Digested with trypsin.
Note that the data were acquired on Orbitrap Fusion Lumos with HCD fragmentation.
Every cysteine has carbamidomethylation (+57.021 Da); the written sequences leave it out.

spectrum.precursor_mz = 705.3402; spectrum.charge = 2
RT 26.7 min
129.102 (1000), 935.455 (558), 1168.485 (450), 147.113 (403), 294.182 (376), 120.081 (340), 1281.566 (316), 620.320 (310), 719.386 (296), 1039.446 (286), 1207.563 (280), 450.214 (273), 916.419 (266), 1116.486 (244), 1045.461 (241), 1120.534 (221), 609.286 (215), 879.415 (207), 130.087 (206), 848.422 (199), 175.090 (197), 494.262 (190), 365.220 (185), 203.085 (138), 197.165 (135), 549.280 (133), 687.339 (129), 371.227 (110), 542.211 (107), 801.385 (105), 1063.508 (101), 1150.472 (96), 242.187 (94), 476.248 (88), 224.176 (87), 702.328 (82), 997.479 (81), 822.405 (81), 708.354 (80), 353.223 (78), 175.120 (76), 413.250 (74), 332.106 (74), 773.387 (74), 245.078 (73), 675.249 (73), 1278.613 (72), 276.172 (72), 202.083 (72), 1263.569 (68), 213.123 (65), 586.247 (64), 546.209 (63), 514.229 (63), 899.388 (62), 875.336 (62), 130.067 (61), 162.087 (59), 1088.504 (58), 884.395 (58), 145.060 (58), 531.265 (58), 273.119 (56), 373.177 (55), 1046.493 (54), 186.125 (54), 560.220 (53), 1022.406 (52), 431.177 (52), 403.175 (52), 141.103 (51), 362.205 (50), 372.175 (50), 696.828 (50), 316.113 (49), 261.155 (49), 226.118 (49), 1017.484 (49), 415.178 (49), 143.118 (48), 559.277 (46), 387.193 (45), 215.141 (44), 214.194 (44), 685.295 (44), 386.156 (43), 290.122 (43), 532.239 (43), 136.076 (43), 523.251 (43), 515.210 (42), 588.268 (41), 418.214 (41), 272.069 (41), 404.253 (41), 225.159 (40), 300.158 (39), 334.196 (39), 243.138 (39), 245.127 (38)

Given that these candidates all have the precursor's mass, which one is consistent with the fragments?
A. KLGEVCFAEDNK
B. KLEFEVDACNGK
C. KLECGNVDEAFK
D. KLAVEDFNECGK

Answer: C

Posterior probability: 0.99
Fragment ions: y1-H2O = 129.10 | y10 = 1168.49 | y1 = 147.11 | y2 = 294.18 | immonium F = 120.08 | y11 = 1281.57 | y9 = 1039.45 | b8 = 916.42 | b10 = 1116.49 | b9 = 1045.46 | y5 = 609.29 | y8 = 879.42 | y1-NH3 = 130.09 | y4 = 494.26 | y3 = 365.22 | b3 = 371.23 | b7 = 801.39 | y10-H2O = 1150.47 | b2 = 242.19 | y4-H2O = 476.25 | b2-H2O = 224.18 | b6 = 702.33 | y7 = 822.41 | y6 = 708.35 | b3-H2O = 353.22 | int DE = 245.08 | y2-H2O = 276.17 | b11 = 1263.57 | b4-NH3 = 514.23 | b8-NH3 = 899.39 | a10 = 1088.50 | b4 = 531.27 | y9-NH3 = 1022.41 | p-NH3(2+) = 696.83 | int DEA = 316.11 | a2 = 214.19 | b6-NH3 = 685.30 | b2-NH3 = 225.16